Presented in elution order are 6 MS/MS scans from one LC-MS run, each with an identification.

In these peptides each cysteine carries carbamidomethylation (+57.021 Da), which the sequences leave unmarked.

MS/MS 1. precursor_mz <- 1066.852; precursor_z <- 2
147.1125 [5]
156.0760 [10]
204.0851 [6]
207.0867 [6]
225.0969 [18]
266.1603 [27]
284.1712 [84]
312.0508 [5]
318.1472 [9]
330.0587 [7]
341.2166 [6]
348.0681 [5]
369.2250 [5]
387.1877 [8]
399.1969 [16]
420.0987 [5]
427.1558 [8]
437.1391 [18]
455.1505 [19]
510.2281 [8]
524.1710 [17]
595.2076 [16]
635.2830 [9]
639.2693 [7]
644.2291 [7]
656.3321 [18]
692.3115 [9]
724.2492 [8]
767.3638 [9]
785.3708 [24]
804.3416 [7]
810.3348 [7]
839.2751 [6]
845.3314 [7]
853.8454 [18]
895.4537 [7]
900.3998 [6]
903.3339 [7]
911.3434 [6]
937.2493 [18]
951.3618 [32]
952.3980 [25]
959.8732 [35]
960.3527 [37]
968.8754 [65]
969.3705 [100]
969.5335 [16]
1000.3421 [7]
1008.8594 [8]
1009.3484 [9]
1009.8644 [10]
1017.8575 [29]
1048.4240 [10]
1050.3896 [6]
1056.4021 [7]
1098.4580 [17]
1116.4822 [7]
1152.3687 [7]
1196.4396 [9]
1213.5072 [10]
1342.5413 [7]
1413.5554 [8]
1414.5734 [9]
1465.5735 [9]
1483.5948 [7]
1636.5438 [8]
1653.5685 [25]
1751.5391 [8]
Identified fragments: 147.1125 y1 +K | 284.1712 y2 +H | 399.1969 y3 +D | 656.3321 y5 +KE | 785.3708 y6 +E | 900.3998 y7 +D | 1196.4396 y9 +S(ph)E | 1009.3484 y16^2+ | 455.1505 b4 | 937.2493 b8 | 266.1603 y2-H2O | 510.2281 y4-H2O | 767.3638 y6-H2O | 1098.4580 y9-H3PO4 | 1213.5072 y10-H3PO4 | 1342.5413 y11-H3PO4 | 1413.5554 y12-H3PO4 | 960.3527 y16-H3PO4^2+ | 1000.3421 y16-H2O^2+ | 437.1391 b4-H2O | 524.1710 b5-H3PO4 | 595.2076 b6-H3PO4 | 724.2492 b7-H3PO4 | 839.2751 b8-H3PO4 | 1636.5438 b14-H3PO4 | 1751.5391 b15-H3PO4 | 427.1558 a4 | 1017.8575 parent-H3PO4^2+ | 207.0867 internal SH-H2O | 225.0969 internal SH | 387.1877 internal EKE
Possible sequences:
* DDSHS(ph)AEDS(ph)EDEKEDHK (prob. 0.98)
Cleavages seen: 9 of 16
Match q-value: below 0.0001

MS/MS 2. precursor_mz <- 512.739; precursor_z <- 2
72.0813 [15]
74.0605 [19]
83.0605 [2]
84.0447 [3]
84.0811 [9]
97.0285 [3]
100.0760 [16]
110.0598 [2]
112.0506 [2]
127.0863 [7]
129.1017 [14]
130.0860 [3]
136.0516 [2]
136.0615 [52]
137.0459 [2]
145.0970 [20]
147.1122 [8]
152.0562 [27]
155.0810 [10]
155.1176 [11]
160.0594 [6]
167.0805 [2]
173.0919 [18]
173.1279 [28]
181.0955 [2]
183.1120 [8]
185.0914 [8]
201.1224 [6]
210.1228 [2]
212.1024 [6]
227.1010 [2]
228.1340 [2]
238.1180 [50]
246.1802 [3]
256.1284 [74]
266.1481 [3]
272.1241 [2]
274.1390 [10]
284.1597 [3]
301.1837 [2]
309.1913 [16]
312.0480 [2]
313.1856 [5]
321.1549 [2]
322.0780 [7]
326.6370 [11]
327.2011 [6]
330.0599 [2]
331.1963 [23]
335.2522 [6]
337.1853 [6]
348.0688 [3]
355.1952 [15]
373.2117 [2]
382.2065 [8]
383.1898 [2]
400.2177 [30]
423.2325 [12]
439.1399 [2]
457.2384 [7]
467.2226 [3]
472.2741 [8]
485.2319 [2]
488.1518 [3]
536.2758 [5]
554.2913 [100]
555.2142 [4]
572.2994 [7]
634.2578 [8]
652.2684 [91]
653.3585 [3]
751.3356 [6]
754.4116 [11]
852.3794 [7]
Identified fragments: 147.1122 y1 +K | 331.1963 y3 +PS | 555.2142 y5 +GS(ph) | 652.2684 y6 +P | 326.6370 y6^2+ | 751.3356 y7 +V | 852.3794 y8 +T | 173.0919 b2 +AT | 274.1390 b3 +T | 129.1017 y1-H2O | 130.0860 y1-NH3 | 313.1856 y3-H2O | 400.2177 y4-H3PO4 | 457.2384 y5-H3PO4 | 554.2913 y6-H3PO4 | 634.2578 y6-H2O | 653.3585 y7-H3PO4 | 754.4116 y8-H3PO4 | 155.0810 b2-H2O | 256.1284 b3-H2O | 355.1952 b4-H2O | 145.0970 a2 | 167.0805 internal PS-H2O | 173.1279 internal TV-CO | 183.1120 internal TV-H2O | 185.0914 internal PS | 201.1224 internal TV | 322.0780 internal PGS(ph) | 72.0813 immonium V | 74.0605 immonium T | 84.0811 immonium K-NH3
Possible sequences:
* ATTVPGS(ph)PSK (prob. 0.98)
Cleavages seen: 6 of 9
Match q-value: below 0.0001

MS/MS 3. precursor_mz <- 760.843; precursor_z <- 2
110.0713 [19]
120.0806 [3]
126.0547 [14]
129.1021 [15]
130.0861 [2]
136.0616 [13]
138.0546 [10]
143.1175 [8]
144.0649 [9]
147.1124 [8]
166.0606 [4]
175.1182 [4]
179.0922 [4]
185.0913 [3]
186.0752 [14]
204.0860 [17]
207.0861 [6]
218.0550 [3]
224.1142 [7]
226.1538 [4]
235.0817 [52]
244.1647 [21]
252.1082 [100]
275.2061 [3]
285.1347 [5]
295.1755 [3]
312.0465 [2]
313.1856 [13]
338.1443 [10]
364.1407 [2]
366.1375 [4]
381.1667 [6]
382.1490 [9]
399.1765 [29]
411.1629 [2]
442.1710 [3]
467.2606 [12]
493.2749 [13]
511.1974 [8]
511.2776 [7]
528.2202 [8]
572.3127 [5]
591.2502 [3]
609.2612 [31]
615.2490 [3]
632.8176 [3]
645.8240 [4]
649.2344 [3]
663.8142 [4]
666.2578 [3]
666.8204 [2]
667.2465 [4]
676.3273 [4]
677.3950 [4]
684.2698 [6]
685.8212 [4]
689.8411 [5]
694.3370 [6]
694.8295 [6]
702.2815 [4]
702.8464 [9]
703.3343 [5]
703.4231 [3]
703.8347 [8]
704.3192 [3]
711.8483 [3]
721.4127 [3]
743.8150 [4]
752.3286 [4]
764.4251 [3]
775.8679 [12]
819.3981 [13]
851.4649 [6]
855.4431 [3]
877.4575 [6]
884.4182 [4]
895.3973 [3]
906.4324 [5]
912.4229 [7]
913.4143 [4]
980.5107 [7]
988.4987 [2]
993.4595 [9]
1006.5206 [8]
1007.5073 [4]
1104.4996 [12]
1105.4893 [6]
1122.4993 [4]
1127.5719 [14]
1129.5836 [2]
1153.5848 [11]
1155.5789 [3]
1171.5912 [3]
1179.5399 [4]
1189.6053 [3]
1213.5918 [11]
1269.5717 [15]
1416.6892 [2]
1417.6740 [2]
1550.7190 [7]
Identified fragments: 147.1124 y1 +K | 244.1647 y2 +P | 411.1629 y3 +S(ph) | 609.2612 y5 +PT | 819.3981 y7 +PL | 906.4324 y8 +S | 993.4595 y9 +S | 1122.4993 y10 +E | 1269.5717 y11 +F | 252.1082 b2 +NH | 399.1765 b3 +F | 528.2202 b4 +E | 615.2490 b5 +S | 702.2815 b6 +S | 912.4229 b8 +PL | 129.1021 y1-H2O | 130.0861 y1-NH3 | 226.1538 y2-H2O | 313.1856 y3-H3PO4 | 591.2502 y5-H2O | 1104.4996 y10-H2O | 1171.5912 y11-H3PO4 | 235.0817 b2-NH3 | 381.1667 b3-H2O | 382.1490 b3-NH3 | 511.1974 b4-NH3 | 684.2698 b6-H2O | 895.3973 b8-NH3 | 1179.5399 b11-H3PO4 | 224.1142 a2 | 884.4182 a8 | 711.8483 parent-H3PO4^2+ | 752.3286 parent-NH3^2+ | 185.0913 internal SP | 285.1347 internal HF | 110.0713 immonium H | 120.0806 immonium F
Possible sequences:
* NHFESSPLPTS(ph)PK (prob. 0.99)
Cleavages seen: 9 of 12
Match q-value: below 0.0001

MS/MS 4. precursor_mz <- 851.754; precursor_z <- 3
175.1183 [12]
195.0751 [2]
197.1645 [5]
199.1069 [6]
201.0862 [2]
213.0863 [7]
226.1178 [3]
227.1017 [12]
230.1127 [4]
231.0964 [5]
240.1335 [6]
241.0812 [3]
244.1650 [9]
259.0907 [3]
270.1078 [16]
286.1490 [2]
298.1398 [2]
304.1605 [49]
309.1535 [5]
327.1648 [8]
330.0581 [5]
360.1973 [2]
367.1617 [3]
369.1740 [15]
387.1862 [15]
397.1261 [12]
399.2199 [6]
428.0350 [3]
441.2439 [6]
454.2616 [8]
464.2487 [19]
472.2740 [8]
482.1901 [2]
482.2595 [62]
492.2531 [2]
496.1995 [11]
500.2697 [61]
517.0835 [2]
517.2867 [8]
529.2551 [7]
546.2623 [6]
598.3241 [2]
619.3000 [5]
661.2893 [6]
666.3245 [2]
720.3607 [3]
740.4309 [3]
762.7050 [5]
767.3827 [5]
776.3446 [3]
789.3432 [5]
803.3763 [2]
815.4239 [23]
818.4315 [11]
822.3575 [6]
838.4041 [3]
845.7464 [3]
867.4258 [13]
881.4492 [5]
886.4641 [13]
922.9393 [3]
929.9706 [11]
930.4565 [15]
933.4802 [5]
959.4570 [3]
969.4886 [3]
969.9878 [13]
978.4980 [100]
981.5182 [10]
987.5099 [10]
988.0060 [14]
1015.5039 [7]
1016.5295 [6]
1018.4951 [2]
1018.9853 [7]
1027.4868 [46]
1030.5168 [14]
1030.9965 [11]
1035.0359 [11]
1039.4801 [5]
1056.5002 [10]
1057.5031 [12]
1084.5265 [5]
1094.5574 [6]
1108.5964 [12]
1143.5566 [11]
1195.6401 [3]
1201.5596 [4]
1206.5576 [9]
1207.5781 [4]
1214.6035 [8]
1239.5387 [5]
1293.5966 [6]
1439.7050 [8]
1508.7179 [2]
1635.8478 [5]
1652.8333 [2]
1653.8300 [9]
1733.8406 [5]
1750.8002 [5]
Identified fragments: 175.1183 y1 +R | 304.1605 y2 +E | 619.3000 y5 +SID | 815.4239 y7 +PV | 886.4641 y8 +A | 1015.5039 y9 +E | 1143.5566 y10 +Q | 1214.6035 y11 +A | 1439.7050 y13 +PQ | 720.3607 y13^2+ | 1027.4868 y18^2+ | 259.0907 b2 +EE | 387.1862 b3 +K | 500.2697 b4 +L | 286.1490 y2-H2O | 1508.7179 y14-H3PO4 | 881.4492 y16-H3PO4^2+ | 929.9706 y17-H3PO4^2+ | 978.4980 y18-H3PO4^2+ | 1035.0359 y19-H3PO4^2+ | 241.0812 b2-H2O | 369.1740 b3-H2O | 482.2595 b4-H2O | 959.4570 b17-NH3^2+ | 231.0964 a2 | 472.2740 a4 | 845.7464 parent-H2O^3+ | 201.0862 internal EA | 226.1178 internal PQ | 298.1398 internal EAP
Possible sequences:
* EEKLPPPRS(ph)PQAQEAPVSIDER (prob. 0.99)
Cleavages seen: 12 of 21
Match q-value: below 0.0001

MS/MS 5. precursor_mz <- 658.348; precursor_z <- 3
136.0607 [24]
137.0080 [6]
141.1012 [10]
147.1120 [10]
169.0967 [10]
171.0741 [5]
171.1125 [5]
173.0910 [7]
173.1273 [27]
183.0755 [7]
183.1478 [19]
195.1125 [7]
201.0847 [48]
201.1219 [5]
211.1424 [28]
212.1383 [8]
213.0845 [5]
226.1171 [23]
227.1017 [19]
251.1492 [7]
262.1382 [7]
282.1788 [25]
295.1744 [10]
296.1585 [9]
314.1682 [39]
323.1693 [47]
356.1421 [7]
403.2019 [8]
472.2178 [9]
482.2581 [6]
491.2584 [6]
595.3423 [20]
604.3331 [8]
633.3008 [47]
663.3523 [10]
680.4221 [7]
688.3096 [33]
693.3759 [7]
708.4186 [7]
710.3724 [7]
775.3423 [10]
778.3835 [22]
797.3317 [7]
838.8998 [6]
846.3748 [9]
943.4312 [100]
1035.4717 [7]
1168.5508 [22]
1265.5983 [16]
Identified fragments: 147.1120 y1 +K | 262.1382 y2 +D | 688.3096 y6 | 775.3423 y7 +S | 846.3748 y8 +A | 943.4312 y9 +P | 472.2178 y9^2+ | 1168.5508 y11 +PQ | 1265.5983 y12 +P | 633.3008 y12^2+ | 201.0847 b2 +EA | 314.1682 b3 +L | 708.4186 b7 | 183.0755 b2-H2O | 296.1585 b3-H2O | 173.0910 a2 | 141.1012 internal AP-CO | 169.0967 internal AP | 183.1478 internal LP-CO | 195.1125 internal PP | 211.1424 internal LP | 226.1171 internal PQ | 282.1788 internal PLA | 323.1693 internal PPQ | 491.2584 internal PPQPA
Possible sequences:
* EALLPLAPPQPASPAEEDK (prob. 0.99)
Cleavages seen: 10 of 18
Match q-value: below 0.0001

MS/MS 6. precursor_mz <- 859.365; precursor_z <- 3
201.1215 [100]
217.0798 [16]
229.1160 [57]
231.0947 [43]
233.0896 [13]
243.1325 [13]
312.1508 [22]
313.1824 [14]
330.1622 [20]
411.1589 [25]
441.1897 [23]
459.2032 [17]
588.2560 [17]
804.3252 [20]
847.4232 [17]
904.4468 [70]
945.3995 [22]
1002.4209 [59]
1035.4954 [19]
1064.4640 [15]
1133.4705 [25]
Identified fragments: 411.1589 y3 +S(ph)PK | 945.3995 y8 | 1002.4209 y9 +G | 1133.4705 y10 +M | 229.1160 b2 +DL | 330.1622 b3 +T | 459.2032 b4 +E | 1064.4640 b9 | 313.1824 y3-H3PO4 | 847.4232 y8-H3PO4 | 904.4468 y9-H3PO4 | 312.1508 b3-H2O | 441.1897 b4-H2O | 588.2560 b5-H2O | 804.3252 b7-H2O | 201.1215 a2 | 217.0798 internal SE | 231.0947 internal TE | 243.1325 internal EL
Possible sequences:
* DLTEFSELEYSEMGSSFNVS(ph)PK (prob. 0.90)
Cleavages seen: 8 of 21
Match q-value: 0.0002

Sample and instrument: Species listed for the study: Macaca mulatta and Rattus norvegicus. Sample conditions: material: dorsolateral prefrontal cortex; time: 15.5 years of age; age group: young; extract: heat-stable fraction, TiO2 phosphopeptide enrichment. Proteolysis was carried out with trypsin. The mass spectrometer was Q Exactive.